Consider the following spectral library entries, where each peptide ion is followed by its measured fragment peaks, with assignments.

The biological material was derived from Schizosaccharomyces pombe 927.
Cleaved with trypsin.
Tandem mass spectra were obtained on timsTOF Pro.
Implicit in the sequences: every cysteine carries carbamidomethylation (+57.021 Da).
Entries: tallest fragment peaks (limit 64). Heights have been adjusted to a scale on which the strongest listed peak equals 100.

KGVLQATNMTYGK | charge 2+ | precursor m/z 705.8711
234.094 2
285.189 4 b3
331.198 2
367.197 5 y3
368.223 5
371.281 2
396.227 3
398.271 6 b4
415.306 2
430.174 2
448.230 2
468.245 4 y4
491.300 2
500.265 2
509.285 1
514.275 2
516.261 1
522.780 3 b10²⁺
526.334 2 b5
526.350 2
567.227 2
581.269 2 y5-H2O
586.274 2
587.446 2
588.723 2
595.304 3 b11-H2O²⁺
597.374 2 b6
599.282 3 y5
600.759 2
652.781 2
659.323 2
674.273 2
680.360 2
680.401 3 b7-H2O
697.365 5 precursor-NH3²⁺
697.852 2
698.335 2
698.419 2 b7
702.353 2
707.840 2
760.374 2
795.443 2 b8-NH3
812.467 8 b8
814.376 11 y7
815.407 2
823.376 1
845.451 2
885.414 10 y8
885.444 2
927.479 2
943.503 3 b9
944.457 3
945.513 2
996.427 2
1009.525 2
1014.474 2
1026.526 2 b10-H2O
1027.522 3 b10-NH3
1027.549 2
1044.495 2
1045.548 2
1126.561 2 y10
1190.601 2 b11-NH3
1410.740 100 precursor
Confidence in the match: 99%